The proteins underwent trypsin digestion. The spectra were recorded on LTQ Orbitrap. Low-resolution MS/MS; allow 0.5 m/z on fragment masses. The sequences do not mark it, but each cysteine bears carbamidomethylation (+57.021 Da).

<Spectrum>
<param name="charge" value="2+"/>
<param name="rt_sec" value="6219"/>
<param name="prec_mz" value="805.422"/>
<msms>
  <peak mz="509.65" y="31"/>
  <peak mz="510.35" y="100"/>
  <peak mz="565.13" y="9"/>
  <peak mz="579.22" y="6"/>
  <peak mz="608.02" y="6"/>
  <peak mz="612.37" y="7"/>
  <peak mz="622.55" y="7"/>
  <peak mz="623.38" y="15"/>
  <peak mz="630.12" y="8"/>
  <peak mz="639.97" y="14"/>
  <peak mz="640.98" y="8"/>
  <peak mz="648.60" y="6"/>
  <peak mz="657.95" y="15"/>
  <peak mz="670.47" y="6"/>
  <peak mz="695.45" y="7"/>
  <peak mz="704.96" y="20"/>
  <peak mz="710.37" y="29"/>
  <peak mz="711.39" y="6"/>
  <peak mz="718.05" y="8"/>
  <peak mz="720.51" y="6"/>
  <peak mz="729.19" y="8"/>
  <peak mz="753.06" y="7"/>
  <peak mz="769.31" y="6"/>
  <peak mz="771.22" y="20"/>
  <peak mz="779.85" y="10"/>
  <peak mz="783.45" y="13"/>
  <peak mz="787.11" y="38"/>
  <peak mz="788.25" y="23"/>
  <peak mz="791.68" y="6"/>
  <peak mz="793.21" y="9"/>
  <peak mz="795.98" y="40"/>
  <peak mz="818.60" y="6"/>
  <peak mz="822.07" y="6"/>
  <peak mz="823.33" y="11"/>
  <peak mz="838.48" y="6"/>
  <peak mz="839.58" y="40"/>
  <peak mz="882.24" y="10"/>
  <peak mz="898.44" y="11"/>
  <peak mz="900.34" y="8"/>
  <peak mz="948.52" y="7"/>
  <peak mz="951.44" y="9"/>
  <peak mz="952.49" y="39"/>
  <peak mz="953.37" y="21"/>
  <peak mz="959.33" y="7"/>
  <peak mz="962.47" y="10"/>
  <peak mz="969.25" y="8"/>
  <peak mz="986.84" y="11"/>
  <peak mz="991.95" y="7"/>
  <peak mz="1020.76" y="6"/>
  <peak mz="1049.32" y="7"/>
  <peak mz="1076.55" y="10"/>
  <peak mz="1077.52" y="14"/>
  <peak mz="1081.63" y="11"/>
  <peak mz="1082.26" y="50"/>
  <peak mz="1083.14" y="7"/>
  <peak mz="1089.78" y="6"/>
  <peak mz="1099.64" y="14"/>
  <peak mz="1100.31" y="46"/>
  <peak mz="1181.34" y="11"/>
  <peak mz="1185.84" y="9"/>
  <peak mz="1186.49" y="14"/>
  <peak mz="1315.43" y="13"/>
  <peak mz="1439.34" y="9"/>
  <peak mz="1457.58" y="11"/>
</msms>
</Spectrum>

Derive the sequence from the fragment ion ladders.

The precursor sits at m/z 805.422 with charge 2+, so the neutral mass is 1608.829 Da.

Reading the y ions from the C-terminus, with water plus a proton (19.018) as the start:
y 510.35: +491.33 = a gap that this step does not resolve
y 623.38: +113.03 = L/I
y 710.37: +86.99 = S
y 839.58: +129.21 = E
y 952.49: +112.91 = L/I
y 1099.64: +147.15 = F
y 1186.49: +86.85 = S
y 1315.43: +128.94 = E
From the final y ion to the whole peptide (MH+): 294.41 = a gap that fits F + F, or F + M(+15.99), or M + Y, or M(+15.99) + M(+15.99) (order open)

From the N-terminus, the b series, with one proton (1.007) as its origin:
b 771.22: +770.21 = a gap that this step does not resolve
b 900.34: +129.12 = E
b 1100.31: +199.97 = a gap that fits A + E, or L/I + S, or T + V (order open)
b 1457.58: +357.27 = a gap that this step does not resolve
Remaining mass between the last b ion and MH+ - H2O: 134.25 = a gap that this step does not resolve

These singly charged ions give only part of the sequence: <gap 294.41>ESFLESL<gap 357.27><gap 134.25>. Mass does not tell L from I, so L stands for either.

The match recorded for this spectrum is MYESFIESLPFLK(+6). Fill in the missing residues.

The gap of 294.41 is MY, calculated 294.104.
The gap of 357.27 is PFL, calculated 357.205.
The gap of 134.25 is K(+6), calculated 134.115.
Total: 1608.820 Da calculated, 1608.829 Da from the precursor.

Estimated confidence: near certain, 99%
Fragment assignments: 510.35 is y4, 623.38 is y5, 710.37 is y6, 839.58 is y7, 952.49 is y8, 1099.64 is y9, 1186.49 is y10, 1315.43 is y11, 771.22 is b6, 900.34 is b7, 1100.31 is b9, 1457.58 is b12, 1081.63 is y9-H2O, 639.97 is b5-H2O, 882.24 is b7-H2O, 969.25 is b8-H2O, 1082.26 is b9-H2O, 630.12 is a5, 959.33 is a8, 795.98 is precursor-H2O++, 640.98 is b5-H2O M+1, 711.39 is y6 M+1, 953.37 is y8 M+1, 1083.14 is b9-H2O M+1